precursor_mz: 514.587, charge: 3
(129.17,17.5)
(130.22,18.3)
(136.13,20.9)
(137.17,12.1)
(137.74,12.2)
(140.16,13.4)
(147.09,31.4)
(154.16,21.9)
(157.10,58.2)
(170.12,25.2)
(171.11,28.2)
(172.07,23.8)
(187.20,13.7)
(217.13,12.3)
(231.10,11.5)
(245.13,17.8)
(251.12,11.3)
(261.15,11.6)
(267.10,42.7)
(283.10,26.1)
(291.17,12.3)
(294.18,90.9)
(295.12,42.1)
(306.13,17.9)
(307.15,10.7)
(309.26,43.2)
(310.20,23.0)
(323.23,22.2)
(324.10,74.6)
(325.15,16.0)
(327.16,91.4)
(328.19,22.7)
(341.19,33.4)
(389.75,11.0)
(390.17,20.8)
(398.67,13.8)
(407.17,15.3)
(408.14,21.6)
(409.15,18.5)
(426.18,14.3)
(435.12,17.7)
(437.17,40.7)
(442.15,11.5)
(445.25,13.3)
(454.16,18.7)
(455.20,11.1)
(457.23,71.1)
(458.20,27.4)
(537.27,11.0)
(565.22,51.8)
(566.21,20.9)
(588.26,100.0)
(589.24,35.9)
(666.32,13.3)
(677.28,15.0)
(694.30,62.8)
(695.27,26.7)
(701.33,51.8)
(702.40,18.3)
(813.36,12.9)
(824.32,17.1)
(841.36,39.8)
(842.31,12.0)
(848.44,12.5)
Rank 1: GEHLQEFLMYFK
Chance of being right: 99%
Other candidates: -
Mods: none | Theoretical neutral mass: 1540.7384 Da | Matched intensity: 48% | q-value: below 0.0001 | Protein: DUF4384 domain-containing protein (Tery_1104, Q116V5) | Organism: Trichodesmium erythraeum | Neutral mass: 1540.739 Da | Order not fixed by the main ion series: G1-H3
Fragment annotation: 136.13 is Imm-Y; 147.09 is y1; 283.10 is b5^2+; 294.18 is y2; 306.13 is b3-18; 324.10 is b3; 437.17 is b4; 457.23 is y3; 458.20 is y3 isotope; 537.27 is a5; 565.22 is b5; 566.21 is b5 isotope; 588.26 is y4; 589.24 is y4 isotope; 694.30 is b6; 695.27 is b6 isotope; 701.33 is y5; 702.40 is y5 isotope; 841.36 is b7; 842.31 is b7 isotope; 848.44 is y6

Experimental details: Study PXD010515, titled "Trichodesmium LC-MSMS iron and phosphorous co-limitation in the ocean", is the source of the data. Sample species: Trichodesmium erythraeum IMS101. The sample: strain: IMS101. The digest was prepared with trypsin. Spectra were acquired on Orbitrap Fusion. Fragments were measured at unit resolution, so match them within 0.5 m/z.